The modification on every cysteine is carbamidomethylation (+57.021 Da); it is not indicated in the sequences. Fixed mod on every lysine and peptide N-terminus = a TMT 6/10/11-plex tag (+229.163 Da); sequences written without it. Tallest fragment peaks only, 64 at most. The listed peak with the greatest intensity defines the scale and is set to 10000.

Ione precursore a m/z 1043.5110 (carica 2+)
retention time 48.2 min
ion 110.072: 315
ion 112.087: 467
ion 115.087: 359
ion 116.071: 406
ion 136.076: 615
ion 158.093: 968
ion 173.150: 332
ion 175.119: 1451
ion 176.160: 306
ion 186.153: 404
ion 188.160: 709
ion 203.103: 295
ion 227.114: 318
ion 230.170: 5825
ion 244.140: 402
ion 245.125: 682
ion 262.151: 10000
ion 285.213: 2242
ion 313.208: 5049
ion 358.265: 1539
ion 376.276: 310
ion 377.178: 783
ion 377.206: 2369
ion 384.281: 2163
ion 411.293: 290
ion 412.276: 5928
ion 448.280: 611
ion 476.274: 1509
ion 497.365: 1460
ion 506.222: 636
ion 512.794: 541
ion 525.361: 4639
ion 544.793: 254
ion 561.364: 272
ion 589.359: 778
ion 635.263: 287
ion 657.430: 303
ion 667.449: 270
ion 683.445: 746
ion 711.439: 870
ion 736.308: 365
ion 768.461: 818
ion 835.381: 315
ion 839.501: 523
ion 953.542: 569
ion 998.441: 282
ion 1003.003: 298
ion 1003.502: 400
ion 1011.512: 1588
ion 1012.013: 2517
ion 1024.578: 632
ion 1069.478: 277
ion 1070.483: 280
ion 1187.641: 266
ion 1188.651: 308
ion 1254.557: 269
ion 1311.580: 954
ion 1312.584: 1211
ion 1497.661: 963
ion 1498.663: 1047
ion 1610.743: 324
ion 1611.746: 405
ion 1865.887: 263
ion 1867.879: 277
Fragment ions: Imm-R-NH3 112.087; Imm-Y 136.076; y1-NH3 158.093; y1 175.119; tag ion 230.170; y2-H2O 244.140; y2-NH3 245.125; y2 262.151; y3 377.178; b1 377.206; b2-CH4SO 412.276; a2 448.280; b2 476.274; y4 506.222; b3-CH4SO 525.361; a3 561.364; b3 589.359; y5 635.263; b4-CH4SO 711.439; y6 736.308; b5-CH4SO 768.461; y7 835.381; b6-CH4SO 839.501; b7-CH4SO 953.542; y8 998.441; prec-CH4SO^2 1011.512; prec-CH4SO^2 isotope 1012.013; b8-CH4SO 1024.578; y9 1069.478; y9 isotope 1070.483; b9-CH4SO 1187.641; b9-CH4SO isotope 1188.651; y11 1254.557; y12 1311.580; y12 isotope 1312.584; y13 1497.661; y13 isotope 1498.663; y14 1610.743; y14 isotope 1611.746
Peptide candidates:
- M[+15.9949]VIWGANAYVTEEDSR - confident
PTMs: oxidation on M1
Precursor error: +1.7 ppm
Share of listed intensity explained: 73%
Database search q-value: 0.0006
Source protein: Serine hydrolase BPHL (Bphl, Q8R164)
Residues the ladder does not order: A6-N7

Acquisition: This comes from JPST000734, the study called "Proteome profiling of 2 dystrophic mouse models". The specimen is from Mus musculus. Experimental condition: strain: C57BL/6 background; material: tibialis anterior muscle; health: mixed: healthy and Duchenne muscular dystrophy models; multiplexed genotypes: wild type, mdx, mdx52 (3 mice each); fraction: IEF fraction 27. Proteolysis was carried out with trypsin. Instrument: Q Exactive (fragmentation by HCD).